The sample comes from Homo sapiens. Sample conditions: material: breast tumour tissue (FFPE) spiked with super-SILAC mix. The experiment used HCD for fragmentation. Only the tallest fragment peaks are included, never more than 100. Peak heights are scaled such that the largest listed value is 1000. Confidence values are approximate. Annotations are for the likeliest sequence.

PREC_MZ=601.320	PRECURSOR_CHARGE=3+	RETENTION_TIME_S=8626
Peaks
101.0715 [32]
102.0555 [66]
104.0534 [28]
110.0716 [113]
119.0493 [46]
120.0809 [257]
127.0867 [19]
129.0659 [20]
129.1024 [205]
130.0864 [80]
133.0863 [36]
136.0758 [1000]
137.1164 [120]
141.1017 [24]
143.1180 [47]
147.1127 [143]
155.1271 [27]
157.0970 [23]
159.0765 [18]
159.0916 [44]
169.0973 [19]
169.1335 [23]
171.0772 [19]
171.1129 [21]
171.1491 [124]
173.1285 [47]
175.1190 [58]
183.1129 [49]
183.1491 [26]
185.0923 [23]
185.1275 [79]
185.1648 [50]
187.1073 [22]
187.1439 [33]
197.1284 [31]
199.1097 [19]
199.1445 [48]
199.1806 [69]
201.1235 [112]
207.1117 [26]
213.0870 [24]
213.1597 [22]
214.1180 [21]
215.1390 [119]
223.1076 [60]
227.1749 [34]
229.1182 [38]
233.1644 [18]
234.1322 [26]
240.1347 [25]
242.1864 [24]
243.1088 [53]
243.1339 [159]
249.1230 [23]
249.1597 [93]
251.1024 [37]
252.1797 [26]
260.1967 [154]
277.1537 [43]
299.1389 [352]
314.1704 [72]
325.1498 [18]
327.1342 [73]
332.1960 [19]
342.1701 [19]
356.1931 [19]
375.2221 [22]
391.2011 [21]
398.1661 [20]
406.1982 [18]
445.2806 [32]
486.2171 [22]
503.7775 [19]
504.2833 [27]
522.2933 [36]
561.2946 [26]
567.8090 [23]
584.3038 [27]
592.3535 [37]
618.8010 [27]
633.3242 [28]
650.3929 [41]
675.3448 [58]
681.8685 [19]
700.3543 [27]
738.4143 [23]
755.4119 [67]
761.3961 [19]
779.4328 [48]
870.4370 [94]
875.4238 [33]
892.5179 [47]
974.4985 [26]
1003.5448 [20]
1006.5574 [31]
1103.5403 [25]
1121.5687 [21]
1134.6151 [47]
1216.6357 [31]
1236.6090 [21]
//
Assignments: 147.1127 y1 +K, 260.1967 y2 +I, 375.2221 y3 +D, 522.2933 y4 +F, 650.3929 y5 +K, 779.4328 y6 +E, 892.5179 y7 +L, 1134.6151 y9 +NQ, 567.8090 y9++, 681.8685 y11++ +EV, 738.4143 y12++ +L, 327.1342 b2 +YY, 129.1024 y1-H2O, 130.0864 y1-NH3, 242.1864 y2-H2O, 504.2833 y4-H2O, 1003.5448 y8-NH3, 299.1389 a2, 201.1235 internal-EV-CO, 214.1180 internal-VN, 215.1390 internal-LE-CO, 229.1182 internal-EV, 243.1088 internal-NQ, 243.1339 internal-LE, 249.1597 internal-YL-CO, 277.1537 internal-YL, 356.1931 internal-NQL, 391.2011 internal-KFD, 406.1982 internal-YLE, 101.0715 Imm-Q, 102.0555 Imm-E, 120.0809 Imm-F, 136.0758 Imm-Y
Hits:
#1 YYLEVNQLEKFDIK 0.99
Molecular formula: C85H128N18O25
Monoisotopic mass: 1800.9298 Da
Matched intensity: 58%
From protein: Lumican (LUM, P51884)
Organism: Homo sapiens
Measured neutral mass: 1800.938 Da